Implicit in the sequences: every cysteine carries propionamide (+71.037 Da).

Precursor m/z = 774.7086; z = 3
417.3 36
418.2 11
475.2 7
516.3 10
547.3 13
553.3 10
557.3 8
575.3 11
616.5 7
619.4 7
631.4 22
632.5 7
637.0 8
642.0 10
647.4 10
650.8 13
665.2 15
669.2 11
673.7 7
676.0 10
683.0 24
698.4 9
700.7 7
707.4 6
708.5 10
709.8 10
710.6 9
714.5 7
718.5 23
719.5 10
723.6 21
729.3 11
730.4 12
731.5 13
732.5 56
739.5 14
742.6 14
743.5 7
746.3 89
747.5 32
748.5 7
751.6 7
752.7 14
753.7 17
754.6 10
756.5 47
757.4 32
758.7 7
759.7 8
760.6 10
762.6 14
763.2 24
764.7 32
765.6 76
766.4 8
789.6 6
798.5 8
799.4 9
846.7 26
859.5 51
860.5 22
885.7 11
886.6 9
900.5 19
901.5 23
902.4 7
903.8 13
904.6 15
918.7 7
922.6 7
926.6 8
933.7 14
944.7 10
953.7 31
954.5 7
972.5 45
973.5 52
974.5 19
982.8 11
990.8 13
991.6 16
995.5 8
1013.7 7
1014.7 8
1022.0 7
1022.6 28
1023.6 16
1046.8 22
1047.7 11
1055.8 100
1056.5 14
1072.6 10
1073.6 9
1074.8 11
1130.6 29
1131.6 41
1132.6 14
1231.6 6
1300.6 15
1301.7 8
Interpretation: LVEDGGFGHTSSLYIDDVNQR [probable, 90%]
Mods: none | Chemical formula: C100H152N28O36 | Calculated mass: 2321.0924 Da | Protein match: Aldehyde-alcohol dehydrogenase (adhE1, Q184F6) | Location: 362-382 | Taxon: Clostridioides difficile | Stretches of unproven order: L1-V2, E3-D4, G5-F7, G8-L13, N19-Q20
Annotation: y3 (417.3) | y3 isotope (418.2) | y4 (516.3) | b6-H2O (553.3) | y5 (631.4) | y5 isotope (632.5) | b13-H2O++ (642.0) | b13++ (650.8) | b7 (718.5) | b7 isotope (719.5) | b14-H2O++ (723.6) | b14++ (732.5) | y6 (746.3) | y6 isotope (747.5) | b16++ (846.7) | y7 (859.5) | y7 isotope (860.5) | y17++ (933.7) | b18-H2O++ (944.7) | b18++ (953.7) | b10-H2O (995.5) | y8 (1022.6) | y8 isotope (1023.6) | y19++ (1055.8) | b20++ (1074.8) | b13 (1300.6) | b13 isotope (1301.7)

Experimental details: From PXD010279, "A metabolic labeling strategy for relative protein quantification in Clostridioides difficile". Source species: Clostridioides difficile 630. The sample: strain: 630Δerm; material: cells; extract: cytosolic protein fraction; medium: brain heart infusion (BHI) complex medium; time: late exponential phase; internal standard: 15N-labelled cells grown on 15N-CDCM. Cleaved with trypsin. MS2 spectra: CID, acquired on LTQ Orbitrap Velos. Fragment tolerance: 0.5 m/z.